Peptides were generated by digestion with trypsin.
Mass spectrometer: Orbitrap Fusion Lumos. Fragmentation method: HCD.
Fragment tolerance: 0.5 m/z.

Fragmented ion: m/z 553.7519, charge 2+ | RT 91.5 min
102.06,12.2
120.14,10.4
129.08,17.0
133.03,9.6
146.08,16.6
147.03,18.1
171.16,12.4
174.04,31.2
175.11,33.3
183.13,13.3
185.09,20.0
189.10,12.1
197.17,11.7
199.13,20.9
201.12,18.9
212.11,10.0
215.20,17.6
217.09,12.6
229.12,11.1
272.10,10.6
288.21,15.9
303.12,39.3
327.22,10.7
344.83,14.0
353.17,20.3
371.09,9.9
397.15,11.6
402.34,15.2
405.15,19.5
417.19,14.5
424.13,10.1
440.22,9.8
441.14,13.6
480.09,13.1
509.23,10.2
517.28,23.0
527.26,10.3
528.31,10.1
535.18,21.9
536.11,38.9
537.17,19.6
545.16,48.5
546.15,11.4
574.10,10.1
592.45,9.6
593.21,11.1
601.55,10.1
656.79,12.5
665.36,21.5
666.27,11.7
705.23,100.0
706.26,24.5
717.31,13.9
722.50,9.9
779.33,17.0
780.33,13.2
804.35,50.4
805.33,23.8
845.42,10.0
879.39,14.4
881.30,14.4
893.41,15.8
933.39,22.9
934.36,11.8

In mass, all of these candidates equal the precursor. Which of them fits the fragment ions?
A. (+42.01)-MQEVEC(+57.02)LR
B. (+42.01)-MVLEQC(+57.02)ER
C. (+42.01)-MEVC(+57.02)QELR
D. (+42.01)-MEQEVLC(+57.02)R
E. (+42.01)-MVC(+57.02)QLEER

Candidate C.

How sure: near certain, 99%
What each peak is: a(1) = 146.08, b(1) = 174.04, y(1) = 175.11, y(2) = 288.21, b(2) = 303.12, y(5) 2+ = 353.17, y(3) = 417.19, y(4)-H2O = 527.26, y(5) = 705.23, y(5) isotope = 706.26, y(6) = 804.35, y(6) isotope = 805.33, y(7) = 933.39, y(7) isotope = 934.36